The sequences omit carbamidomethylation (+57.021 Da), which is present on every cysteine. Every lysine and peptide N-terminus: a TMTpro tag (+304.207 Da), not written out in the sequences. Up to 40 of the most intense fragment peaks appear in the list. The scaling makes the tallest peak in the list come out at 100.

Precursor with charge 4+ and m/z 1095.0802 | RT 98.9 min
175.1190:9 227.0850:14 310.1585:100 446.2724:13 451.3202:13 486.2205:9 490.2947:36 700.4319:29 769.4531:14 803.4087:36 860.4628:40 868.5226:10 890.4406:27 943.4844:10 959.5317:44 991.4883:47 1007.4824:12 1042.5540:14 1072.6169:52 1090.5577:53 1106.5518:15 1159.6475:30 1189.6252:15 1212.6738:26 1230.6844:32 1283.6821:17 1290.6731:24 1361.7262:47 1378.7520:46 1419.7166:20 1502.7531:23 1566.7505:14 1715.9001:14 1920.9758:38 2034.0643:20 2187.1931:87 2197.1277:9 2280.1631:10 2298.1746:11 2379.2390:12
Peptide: LGTIRPSSSVMNMNEIYTVLGQGEVLPTAFEASEK - 0.60
Peak labels: y1 = 451.3202, y9 = 1283.6821, y10-H2O = 1378.7520, parent-H2O++++ = 1090.5577

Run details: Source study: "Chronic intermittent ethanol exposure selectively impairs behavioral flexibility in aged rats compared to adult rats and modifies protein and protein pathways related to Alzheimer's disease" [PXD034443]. The sample comes from Rattus norvegicus. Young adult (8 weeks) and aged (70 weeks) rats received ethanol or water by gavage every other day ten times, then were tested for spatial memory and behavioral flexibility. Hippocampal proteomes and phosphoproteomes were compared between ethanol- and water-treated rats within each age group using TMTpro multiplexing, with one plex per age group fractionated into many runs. The sample: material: hippocampus; time: aged (70 weeks old at start); tmt mix: ethanol gavage and water gavage rats; fraction: 9. Proteins were proteolysed with trypsin. Acquisition was done on Q Exactive HF.